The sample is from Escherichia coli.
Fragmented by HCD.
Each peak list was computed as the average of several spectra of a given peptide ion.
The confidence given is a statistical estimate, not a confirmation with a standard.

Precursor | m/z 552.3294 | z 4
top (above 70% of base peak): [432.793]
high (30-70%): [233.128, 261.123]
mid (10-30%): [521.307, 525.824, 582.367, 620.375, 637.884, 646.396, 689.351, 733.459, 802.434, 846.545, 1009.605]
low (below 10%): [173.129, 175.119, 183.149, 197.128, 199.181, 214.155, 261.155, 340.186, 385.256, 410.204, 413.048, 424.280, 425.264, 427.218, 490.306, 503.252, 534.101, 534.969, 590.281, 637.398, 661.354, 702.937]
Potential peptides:
1) SPIEYVLIQLADPLLRPIR | 99%
Calculated mass: 2205.2885 Da; Bonds covered: 11 of 18; From protein: Uncharacterized protein YggT (yggT, P64564); Taxon: Escherichia coli
Ions assigned: 175.119 [y1], 385.256 [y3], 432.793 [y7²⁺], 490.306 [y8²⁺], 525.824 [y9²⁺], 582.367 [y10²⁺], 646.396 [y11²⁺], 702.937 [y12²⁺], 427.218 [b4], 590.281 [b5], 689.351 [b6], 802.434 [b7], 424.280 [y7-NH3²⁺], 637.884 [y11-NH3²⁺], 661.354 [a6], 340.186 [internal-PIE], 503.252 [internal-PIEY]